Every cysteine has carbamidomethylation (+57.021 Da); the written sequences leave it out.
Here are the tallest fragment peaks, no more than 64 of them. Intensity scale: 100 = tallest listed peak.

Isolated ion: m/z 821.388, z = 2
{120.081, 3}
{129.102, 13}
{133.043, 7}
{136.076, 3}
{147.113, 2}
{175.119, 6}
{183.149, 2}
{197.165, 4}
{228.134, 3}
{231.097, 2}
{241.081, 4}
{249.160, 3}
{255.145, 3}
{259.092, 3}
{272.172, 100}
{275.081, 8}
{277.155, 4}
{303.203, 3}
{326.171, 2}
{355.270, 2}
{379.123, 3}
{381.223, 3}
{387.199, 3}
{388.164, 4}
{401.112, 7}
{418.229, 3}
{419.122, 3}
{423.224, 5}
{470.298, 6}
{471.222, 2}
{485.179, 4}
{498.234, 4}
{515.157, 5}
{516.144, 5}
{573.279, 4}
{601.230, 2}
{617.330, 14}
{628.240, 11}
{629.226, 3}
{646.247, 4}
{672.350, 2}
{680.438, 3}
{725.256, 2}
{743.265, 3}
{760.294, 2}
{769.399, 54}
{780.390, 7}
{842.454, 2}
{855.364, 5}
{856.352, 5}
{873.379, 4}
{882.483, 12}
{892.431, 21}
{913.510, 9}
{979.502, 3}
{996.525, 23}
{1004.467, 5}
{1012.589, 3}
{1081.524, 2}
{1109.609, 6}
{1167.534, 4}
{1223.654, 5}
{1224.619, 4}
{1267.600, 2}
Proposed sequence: EECNLNLPVWDPR [99%]
Chemical formula: C71H108N20O23S; Bonds covered: 11 of 12; Taxon: Homo sapiens; Order not fixed by the main ion series: none
Annotation: 272.172 is y2; 769.399 is y6; 996.525 is y8; 882.483 is y7; 628.240 is b5-H2O; 275.081 is internal-CN; 401.112 is b3-H2O; 133.043 is imm C(cam); 1109.609 is y9; 175.119 is y1; 855.364 is b7-H2O; 856.352 is b7-NH3; 515.157 is b4-H2O; 1223.654 is y10; 516.144 is b4-NH3; 646.247 is b5; 873.379 is b7; 388.164 is internal-CNL; 498.234 is internal-PVWD; 241.081 is b2-H2O; 573.279 is y4; 387.199 is y3; 629.226 is b5-NH3; 255.145 is y2-NH3; 979.502 is y8-NH3; 228.134 is internal-NL; 743.265 is b6-NH3; 419.122 is b3; 259.092 is b2; 231.097 is a2; 672.350 is y5; 760.294 is b6

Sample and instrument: Sample source (organism): Homo sapiens. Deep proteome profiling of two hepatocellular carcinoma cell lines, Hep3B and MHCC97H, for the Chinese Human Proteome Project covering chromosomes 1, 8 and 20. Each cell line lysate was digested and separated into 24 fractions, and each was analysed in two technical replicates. Experimental condition: run type: fraction series; strain: Hep3B; material: cells; health: hepatocellular carcinoma; method: Q Exactive, data-dependent LC-MS/MS; fraction: fraction 5. The fragmentation method was HCD.